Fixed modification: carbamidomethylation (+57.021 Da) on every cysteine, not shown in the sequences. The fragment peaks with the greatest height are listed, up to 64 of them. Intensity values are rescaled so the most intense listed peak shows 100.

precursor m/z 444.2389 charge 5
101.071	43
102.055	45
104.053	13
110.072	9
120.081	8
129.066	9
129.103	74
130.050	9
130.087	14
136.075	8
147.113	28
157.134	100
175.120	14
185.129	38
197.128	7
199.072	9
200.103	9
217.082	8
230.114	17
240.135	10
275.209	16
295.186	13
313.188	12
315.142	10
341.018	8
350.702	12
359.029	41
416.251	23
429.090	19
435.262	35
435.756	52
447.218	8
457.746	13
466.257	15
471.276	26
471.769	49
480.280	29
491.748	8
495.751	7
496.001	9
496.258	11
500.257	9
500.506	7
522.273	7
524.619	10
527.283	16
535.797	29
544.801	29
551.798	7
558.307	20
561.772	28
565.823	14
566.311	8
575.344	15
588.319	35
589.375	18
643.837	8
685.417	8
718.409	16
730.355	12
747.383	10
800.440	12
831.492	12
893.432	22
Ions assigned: 157.134 [a2], 129.103 [y1-H2O], 471.769 [y8-NH3^2], 102.055 [immonium E], 101.071 [immonium Q], 185.129 [b2], 588.319 [y10^2], 544.801 [y9^2], 480.280 [y8^2], 535.797 [y9-H2O^2], 147.113 [y1], 471.276 [y8-H2O^2], 416.251 [y7^2], 589.375 [y5], 718.409 [y6], 275.209 [y2], 130.087 [y1-NH3], 457.746 [b8^2], 295.186 [y5^2], 104.053 [immonium M], 831.492 [y7], 350.702 [y6-H2O^2], 800.440 [b7], 313.188 [b3], 199.072 [int. SE-H2O], 685.417 [b6], 643.837 [y11-NH3^2], 217.082 [int. SE], 197.128 [y5^3]
Best candidate: ALQKIMDNQSEQLEGKEKK
Estimated confidence: 0.99
Next best: none found
Mods: none; Calculated mass: 2216.1471 Da; Precursor error: +5.0 ppm; Cleavages seen: 13 of 18; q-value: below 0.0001; Residues whose order the peaks leave open: A1-L2, K4-M6, G15-E17

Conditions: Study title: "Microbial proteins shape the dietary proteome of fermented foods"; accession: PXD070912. The sample: material: tempeh; extract: SDS lysate, S-Trap tryptic peptides. Digest: trypsin. Note that the data were acquired on Orbitrap Exploris 480 with HCD fragmentation.